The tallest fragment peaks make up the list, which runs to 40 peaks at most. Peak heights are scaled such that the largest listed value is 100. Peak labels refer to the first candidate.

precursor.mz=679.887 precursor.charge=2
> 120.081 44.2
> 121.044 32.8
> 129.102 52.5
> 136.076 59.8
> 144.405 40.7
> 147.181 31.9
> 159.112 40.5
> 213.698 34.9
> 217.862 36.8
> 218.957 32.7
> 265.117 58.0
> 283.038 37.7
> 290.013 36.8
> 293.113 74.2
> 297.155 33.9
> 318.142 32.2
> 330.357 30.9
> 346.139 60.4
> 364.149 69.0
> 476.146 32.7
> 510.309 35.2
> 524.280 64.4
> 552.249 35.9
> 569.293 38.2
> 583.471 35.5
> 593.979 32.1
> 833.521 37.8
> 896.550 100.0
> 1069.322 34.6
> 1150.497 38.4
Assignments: {"896.550": "y8", "293.113": "b2 +EY", "364.149": "b3 +A", "129.102": "y1-H2O", "346.139": "b3-H2O", "265.117": "a2", "297.155": "int. PAQ", "524.280": "int. PAQQV", "136.076": "imm. Y"}
Peptide call: EYAVPAQQVLLK
Match probability: 0.90
Elemental formula: C63H103N15O18
Explained intensity: 43%
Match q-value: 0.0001
Protein match: Importin 7 (IPO7, A0A671WA35)
Protein's organism: Sparus aurata
Precursor neutral mass: 1357.759 Da
Stretches of unproven order: E1-Y2, P5-K12

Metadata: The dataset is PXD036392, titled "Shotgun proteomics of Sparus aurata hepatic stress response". The analysed material came from Sparus aurata. Sample details: material: liver; trial: net handling; time: 45 days. Digestion of the proteins employed trypsin. Acquisition instrument: Q Exactive.